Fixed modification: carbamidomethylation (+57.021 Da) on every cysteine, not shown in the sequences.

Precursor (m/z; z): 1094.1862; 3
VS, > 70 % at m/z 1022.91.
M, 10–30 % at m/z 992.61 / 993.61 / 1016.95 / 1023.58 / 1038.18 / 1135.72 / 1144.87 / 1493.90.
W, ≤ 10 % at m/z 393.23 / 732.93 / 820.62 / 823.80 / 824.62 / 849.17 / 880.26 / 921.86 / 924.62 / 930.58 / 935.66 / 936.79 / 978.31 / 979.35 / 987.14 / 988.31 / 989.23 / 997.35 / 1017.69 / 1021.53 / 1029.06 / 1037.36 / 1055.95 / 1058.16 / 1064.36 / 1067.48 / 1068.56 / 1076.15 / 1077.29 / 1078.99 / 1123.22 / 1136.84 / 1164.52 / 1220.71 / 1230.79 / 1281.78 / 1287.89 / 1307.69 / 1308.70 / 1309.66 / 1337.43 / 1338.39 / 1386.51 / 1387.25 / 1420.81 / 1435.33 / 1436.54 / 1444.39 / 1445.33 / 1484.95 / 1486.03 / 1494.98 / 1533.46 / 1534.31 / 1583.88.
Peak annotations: 393.23 y3 | 820.62 y7 | 935.66 y8 | 978.31 b17-H2O^2 | 992.61 y9 | 993.61 y9+i | 1016.95 y27-H2O^3 | 1022.91 y18^2 or y27^3 | 1144.87 b20^2 | 1220.71 y11 | 1281.78 b23^2 | 1307.69 y12 | 1308.70 y12+i | 1387.25 y24^2 | 1420.81 y13 | 1493.90 b27^2 or b13-H2O | 1583.88 y14
Best match: LTPPVQ[Deamidated]EEM[Oxidation]GHCDSVYLSEVGDTQVVVFK, probability 50%; alternatively LTPPVQEEM[Oxidation]GHCDSVYLSEVGDTQVVVFK picked at isotope +1, probability 35%; alternatively anything else, probability 15%

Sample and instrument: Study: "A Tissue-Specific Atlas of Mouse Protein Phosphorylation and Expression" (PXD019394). Organism: Mus musculus. Sample conditions: run type: fraction series; material: brain; extract: whole proteome, in-gel tryptic digest; fraction: 7. enzyme=trypsin. Instrument: LTQ Orbitrap, CID. Expect fragment mass errors of up to 0.5 m/z.